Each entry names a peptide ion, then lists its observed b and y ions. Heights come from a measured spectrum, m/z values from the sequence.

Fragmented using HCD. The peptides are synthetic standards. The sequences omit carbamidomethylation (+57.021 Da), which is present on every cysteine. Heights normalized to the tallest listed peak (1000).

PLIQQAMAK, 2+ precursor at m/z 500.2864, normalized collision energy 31
  211.144  1000 b(2)
  789.429  824 y(7)
  676.345  365 y(6)
  902.513  360 y(8)
  147.113  257 y(1)
  218.150  212 y(2)
  420.228  156 y(4)
  548.286  133 y(5)
  324.228  119 b(3)
  349.190  114 y(3)
  452.287  78 b(4)
  651.382  74 b(6)
  580.345  50 b(5)
  782.423  39 b(7)
  853.460  28 b(8)
  395.218  28 y(7)++
  451.760  16 y(8)++

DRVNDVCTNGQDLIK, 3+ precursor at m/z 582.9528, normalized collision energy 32
  147.113  1000 y(1)
  600.274  849 b(5)
  699.342  406 b(6)
  738.362  316 y(13)++
  260.197  245 y(2)
  888.479  194 y(8)
  673.388  134 y(6)
  485.247  124 b(4)
  1048.509  109 y(9)
  300.640  109 b(5)++
  787.431  90 y(7)
  859.373  65 b(7)
  630.275  42 b(11)++
  243.127  34 b(4)++
  744.331  31 b(13)++
  373.281  25 y(3)
  960.420  23 b(8)
  350.175  19 b(6)++
  272.135  18 b(2)
  524.758  10 y(9)++

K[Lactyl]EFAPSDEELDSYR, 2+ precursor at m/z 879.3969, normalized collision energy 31
  1210.522  1000 y(10)
  477.234  656 b(3)
  330.166  582 b(2)
  1428.628  353 y(12)
  175.119  272 y(1)
  425.214  171 y(3)
  1281.559  171 y(11)
  911.411  169 y(7)
  548.271  131 b(4)
  605.765  118 y(10)++
  1113.469  93 y(9)
  540.241  64 y(4)
  782.368  53 y(6)
  653.325  53 y(5)
  609.780  39 b(10)++
  1557.670  37 y(13)
  338.182  23 y(2)
  641.283  21 y(11)++
  732.356  10 b(6)

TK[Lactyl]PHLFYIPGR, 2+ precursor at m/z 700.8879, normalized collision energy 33
  1099.605  1000 y(9)
  865.493  746 y(7)
  752.409  654 y(6)
  550.306  404 y(9)++
  501.780  319 y(8)++
  329.193  262 y(3)
  302.171  229 b(2)
  605.341  208 y(5)
  1002.552  184 y(8)
  175.119  139 y(1)
  442.277  107 y(4)
  303.174  68 y(5)++
  536.283  68 b(4)
  649.367  47 b(5)
  650.364  38 y(10)++
  399.224  36 b(3)
  959.499  21 b(7)
  232.140  19 y(2)
  325.187  15 b(5)++